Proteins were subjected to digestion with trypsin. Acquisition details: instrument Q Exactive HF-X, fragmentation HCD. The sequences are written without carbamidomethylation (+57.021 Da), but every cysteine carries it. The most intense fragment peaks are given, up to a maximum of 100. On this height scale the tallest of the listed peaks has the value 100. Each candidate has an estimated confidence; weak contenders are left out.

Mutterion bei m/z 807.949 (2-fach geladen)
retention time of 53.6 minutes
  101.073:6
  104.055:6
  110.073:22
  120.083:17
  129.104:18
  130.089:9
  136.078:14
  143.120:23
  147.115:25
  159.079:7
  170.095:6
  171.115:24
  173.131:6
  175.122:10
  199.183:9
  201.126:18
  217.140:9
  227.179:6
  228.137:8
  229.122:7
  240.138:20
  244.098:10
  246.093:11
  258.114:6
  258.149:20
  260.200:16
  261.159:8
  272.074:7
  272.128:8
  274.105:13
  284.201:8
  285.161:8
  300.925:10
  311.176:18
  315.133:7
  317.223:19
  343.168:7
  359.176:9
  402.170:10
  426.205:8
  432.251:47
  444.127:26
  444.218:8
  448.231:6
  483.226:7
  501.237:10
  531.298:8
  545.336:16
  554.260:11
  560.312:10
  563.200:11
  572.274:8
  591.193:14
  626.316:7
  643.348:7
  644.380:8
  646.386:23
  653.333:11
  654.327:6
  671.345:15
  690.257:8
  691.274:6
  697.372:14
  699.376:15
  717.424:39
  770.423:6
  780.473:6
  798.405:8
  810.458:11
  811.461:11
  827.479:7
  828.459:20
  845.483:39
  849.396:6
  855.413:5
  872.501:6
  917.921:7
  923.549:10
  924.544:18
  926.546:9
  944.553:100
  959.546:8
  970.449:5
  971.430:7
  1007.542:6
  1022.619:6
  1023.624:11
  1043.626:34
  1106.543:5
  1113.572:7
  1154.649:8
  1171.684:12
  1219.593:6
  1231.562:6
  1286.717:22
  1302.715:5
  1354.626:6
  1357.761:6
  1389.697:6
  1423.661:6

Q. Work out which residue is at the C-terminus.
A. Lysine [K].

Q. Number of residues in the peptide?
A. 16 residues in total.

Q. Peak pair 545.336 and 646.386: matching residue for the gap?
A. Peak-to-peak difference 101.050; matches threonine (T), residue mass 101.048.

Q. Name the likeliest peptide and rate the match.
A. GLSADQVVQATLN(+0.98)GLK (99%)

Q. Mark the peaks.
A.
imm(Q) 101.073
y1-H2O 129.104
y1-NH3 130.089
a2 143.120
y1 147.115
int(SA) 159.079
b2 171.115
int(LS-CO) 173.131
int(LS) 201.126
int(QV) 228.137
int(LN(+0.98)) 229.122
b3-H2O 240.138
int(DQ) 244.098
b3 258.149
y2 260.200
int(SAD) 274.105
b4-H2O 311.176
int(ADQ) 315.133
y3 317.223
int(DQV) 343.168
int(SADQ) 402.170
b5-H2O 426.205
y4 432.251
b5 444.218
y5 545.336
b6-H2O 554.260
b6 572.274
a7 643.348
y6 646.386
b7-H2O 653.333
b7 671.345
y7 717.424
y8-H2O 827.479
y8-NH3 828.459
y8 845.483
y9-H2O 926.546
y9 944.553
y10 1043.626
y11-NH3 1154.649
y11 1171.684
y12 1286.717
y13 1357.761

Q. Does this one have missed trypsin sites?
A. No missed cleavages.

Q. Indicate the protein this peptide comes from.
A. Adenosine deaminase (add, A0AAW9JYD5, Carnobacterium maltaromaticum), residues 111 to 126.

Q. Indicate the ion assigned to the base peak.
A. The m/z 944.553 peak is y9, meaning the last 9 residues (VQATLNGLK), charge 1+.

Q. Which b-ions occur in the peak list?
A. b2, b3, b5, b6 and b7.